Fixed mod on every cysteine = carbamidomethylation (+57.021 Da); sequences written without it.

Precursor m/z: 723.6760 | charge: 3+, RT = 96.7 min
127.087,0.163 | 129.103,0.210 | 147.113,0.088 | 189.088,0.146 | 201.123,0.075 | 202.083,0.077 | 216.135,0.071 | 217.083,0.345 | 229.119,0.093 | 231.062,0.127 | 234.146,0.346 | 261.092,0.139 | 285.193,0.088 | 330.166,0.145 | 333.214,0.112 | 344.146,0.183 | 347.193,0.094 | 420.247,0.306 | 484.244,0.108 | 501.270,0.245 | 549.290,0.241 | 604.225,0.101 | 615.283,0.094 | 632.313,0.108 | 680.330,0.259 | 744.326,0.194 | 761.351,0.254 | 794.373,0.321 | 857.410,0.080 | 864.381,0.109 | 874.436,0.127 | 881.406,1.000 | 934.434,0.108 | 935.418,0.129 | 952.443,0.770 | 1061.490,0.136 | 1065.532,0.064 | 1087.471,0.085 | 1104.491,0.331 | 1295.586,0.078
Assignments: 147.11 y1 +K; 234.15 y2 +S; 333.21 y3 +V; 420.25 y4 +S; 549.29 y5 +E; 680.33 y6 +M; 794.37 y7 +N; 881.41 y8 +S; 952.44 y9 +A; 1065.53 y10 +L; 1295.59 y12 +DD; 217.08 b2 +SE; 330.17 b3 +L; 501.27 b4 +K(carb); 632.31 b5 +M; 761.35 b6 +E; 874.44 b7 +I; 1104.49 b9 +DD; 129.10 y1-18; 216.14 y2-18; 864.38 y8-17; 934.43 y9-18; 935.42 y9-17; 484.24 b4-17; 615.28 b5-17; 744.33 b6-17; 857.41 b7-17; 1087.47 b9-17; 189.09 a2; 201.12 internal-ID-28; 202.08 internal-SN; 229.12 internal-ID; 231.06 internal-DD; 261.09 internal-ME; 285.19 internal-LK(carb); 344.15 internal-IDD
Best hit: SELK(carb)MEIDDLASNMESVSK
Posterior probability: 90%
Also possible: none close
Calculated mass: 2167.9977 Da; Bonds covered: 16 of 18; Observed mass: 2168.006 Da; Order not shown by the fragments: S1-E2

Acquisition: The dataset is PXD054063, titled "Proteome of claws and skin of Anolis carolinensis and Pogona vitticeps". The study's record names Anolis carolinensis and Pogona vitticeps. Recorded for this sample: material: back skin. Cleaved with trypsin. Data were collected with HCD fragmentation on Orbitrap Exploris 480.